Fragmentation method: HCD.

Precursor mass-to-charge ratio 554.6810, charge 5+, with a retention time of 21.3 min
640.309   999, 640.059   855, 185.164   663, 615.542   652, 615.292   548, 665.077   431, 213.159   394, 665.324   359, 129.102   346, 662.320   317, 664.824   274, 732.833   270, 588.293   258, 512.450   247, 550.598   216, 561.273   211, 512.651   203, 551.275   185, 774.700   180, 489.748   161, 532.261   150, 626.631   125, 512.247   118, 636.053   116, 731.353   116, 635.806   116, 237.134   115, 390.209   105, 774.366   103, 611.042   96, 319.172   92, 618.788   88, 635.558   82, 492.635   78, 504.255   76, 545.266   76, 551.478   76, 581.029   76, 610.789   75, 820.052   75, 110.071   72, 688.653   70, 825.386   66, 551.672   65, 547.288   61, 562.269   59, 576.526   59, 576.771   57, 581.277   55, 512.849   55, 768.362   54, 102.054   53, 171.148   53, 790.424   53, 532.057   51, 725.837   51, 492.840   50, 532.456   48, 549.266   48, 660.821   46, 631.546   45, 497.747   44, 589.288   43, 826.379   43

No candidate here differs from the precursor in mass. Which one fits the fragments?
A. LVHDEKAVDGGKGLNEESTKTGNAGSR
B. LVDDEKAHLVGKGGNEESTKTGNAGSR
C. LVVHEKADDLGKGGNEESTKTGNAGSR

Which one? C, LVVHEKADDLGKGGNEESTKTGNAGSR.

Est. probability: 0.99
Peak identities: {"imm(E)": 102.054, "imm(H)": 110.071, "a2": 185.164, "b2": 213.159, "y3": 319.172, "y4": 390.209, "y10(2+)": 489.748, "y5": 504.255, "y25(5+)": 512.247, "y25(5+) isotope": 512.450, "y25(5+) 2nd isotope": 512.651, "y25(5+) 3rd isotope": 512.849, "y11-18(2+)": 545.266, "y17(3+)": 550.598, "parent-17(5+)": 551.275, "parent-17(5+) isotope": 551.478, "y6": 561.273, "y18(3+)": 588.293, "y12(2+)": 618.788, "y19(3+)": 626.631, "y7": 662.320, "y21(3+)": 688.653, "y22(3+)": 731.353, "y15(2+)": 732.833, "y23(3+)": 774.366, "y23(3+) isotope": 774.700, "y8": 790.424, "y24(3+)": 820.052, "y17(2+)": 825.386}